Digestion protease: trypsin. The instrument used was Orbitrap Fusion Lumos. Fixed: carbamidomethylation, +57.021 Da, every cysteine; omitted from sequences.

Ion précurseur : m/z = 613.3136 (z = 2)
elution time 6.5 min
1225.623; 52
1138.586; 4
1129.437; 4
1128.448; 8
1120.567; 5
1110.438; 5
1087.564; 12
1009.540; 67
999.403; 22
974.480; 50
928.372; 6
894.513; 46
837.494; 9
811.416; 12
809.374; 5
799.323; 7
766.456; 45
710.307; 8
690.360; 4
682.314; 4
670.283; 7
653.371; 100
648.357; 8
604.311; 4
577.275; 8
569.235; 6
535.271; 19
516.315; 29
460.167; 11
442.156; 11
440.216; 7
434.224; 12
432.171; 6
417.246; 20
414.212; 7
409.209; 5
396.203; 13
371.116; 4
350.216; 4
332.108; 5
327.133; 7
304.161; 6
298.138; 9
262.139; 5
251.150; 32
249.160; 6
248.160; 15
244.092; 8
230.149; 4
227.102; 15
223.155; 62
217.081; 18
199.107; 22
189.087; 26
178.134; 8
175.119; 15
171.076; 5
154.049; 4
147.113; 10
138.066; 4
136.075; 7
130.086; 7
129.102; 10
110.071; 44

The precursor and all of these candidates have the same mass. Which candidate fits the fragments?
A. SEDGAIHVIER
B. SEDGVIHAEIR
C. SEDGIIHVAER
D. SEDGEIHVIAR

Choice A (SEDGAIHVIER).

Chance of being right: 0.99
Peak labels: y5+ (653.37), y9+ (1009.54), int. IH-CO (223.16), y8+ (894.51), y6+ (766.46), imm(H) (110.07), int. IH (251.15), y4+ (516.32), a2+ (189.09), y3+ (417.25), b2+ (217.08), y1+ (175.12), b5-H2O+ (442.16), b5+ (460.17), y7+ (837.49), int. DGA (244.09), b7+ (710.31), a5+ (432.17), y2+ (304.16), y10-H2O+ (1120.57), b3+ (332.11), b8+ (809.37), precursor-H2O++ (604.31), a7+ (682.31), y10+ (1138.59), int. IHV (350.22), b4-H2O+ (371.12)